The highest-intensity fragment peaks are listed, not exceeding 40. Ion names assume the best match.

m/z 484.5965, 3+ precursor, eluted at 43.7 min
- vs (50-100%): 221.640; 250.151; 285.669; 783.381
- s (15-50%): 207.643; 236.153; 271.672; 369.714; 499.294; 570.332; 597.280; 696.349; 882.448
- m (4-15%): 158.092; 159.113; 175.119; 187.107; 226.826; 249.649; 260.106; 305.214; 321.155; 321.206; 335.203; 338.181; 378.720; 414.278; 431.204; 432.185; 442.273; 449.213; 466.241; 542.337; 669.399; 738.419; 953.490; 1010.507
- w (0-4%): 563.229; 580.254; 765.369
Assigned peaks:
175.119	y1 +R
338.181	y2 +Y
466.241	y3 +Q
597.280	y4 +M
696.349	y5 +V
783.381	y6 +S
882.448	y7 +V
953.490	y8 +A
1010.507	y9 +G
442.273	b1 +[TMTpro]-H
221.640	b1(2+)
499.294	b2 +G
250.151	b2(2+)
570.332	b3 +A
285.669	b3(2+)
669.399	b4 +V
335.203	b4(2+)
378.720	b5(2+) +S
158.092	y1-NH3
321.155	y2-NH3
449.213	y3-NH3
580.254	y4-NH3
765.369	y6-H2O
738.419	b5-H2O
369.714	b5-H2O(2+)
414.278	a1
542.337	a3
159.113	VS-CO internal
187.107	VS internal
260.106	MQ internal
305.214	cleaved tag
Candidate peptides:
1) [TMTpro]-HGAVSVMQYR, 0.99
Mods: a TMTpro tag on the N-terminus
Molecular formula: C57[13C]7H103N17[15N]2O17S
Monoisotopic mass: 1450.7676 Da
Error: +0.1 ppm
Bonds covered: 9 of 9
Observed mass: 1450.768 Da
Order taken from the database: none

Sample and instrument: Proteins were subjected to digestion with trypsin. Run on Orbitrap Fusion Lumos.